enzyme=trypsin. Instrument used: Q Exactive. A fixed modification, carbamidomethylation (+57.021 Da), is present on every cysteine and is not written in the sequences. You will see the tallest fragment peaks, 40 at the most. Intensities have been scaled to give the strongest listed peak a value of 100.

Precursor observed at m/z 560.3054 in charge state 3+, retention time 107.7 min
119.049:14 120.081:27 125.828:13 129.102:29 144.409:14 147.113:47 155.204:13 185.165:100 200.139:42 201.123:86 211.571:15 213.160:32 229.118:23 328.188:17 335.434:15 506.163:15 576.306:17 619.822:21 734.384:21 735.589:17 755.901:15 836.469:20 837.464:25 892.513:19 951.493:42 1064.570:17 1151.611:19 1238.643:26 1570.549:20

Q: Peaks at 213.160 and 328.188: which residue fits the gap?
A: The step is 115.028; aspartate (D) has residue mass 115.027 and matches it.

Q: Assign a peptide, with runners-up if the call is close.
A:
1. LVDLSSLDSVREFAK	99%

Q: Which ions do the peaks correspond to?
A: y1 147.113; y7 836.469; y8 951.493; y9 1064.570; y10 1151.611; y10^2+ 576.306; y11 1238.643; y11^2+ 619.822; b2 213.160; b3 328.188; y1-H2O 129.102; y2-H2O 200.139; y2-NH3 201.123; a2 185.165; internal DL 229.118; imm. F 120.081

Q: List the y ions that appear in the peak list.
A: y1, y7, y8, y9, y10 and y11.

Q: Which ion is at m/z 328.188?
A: The identity of the m/z 328.188 peak is b3: the first 3 residues (LVD), charge 1+.

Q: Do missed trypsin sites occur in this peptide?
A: Number missed: 1, directly after R11.

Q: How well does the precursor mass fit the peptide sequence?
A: Calc. m/z 560.3052, error +0.4 ppm.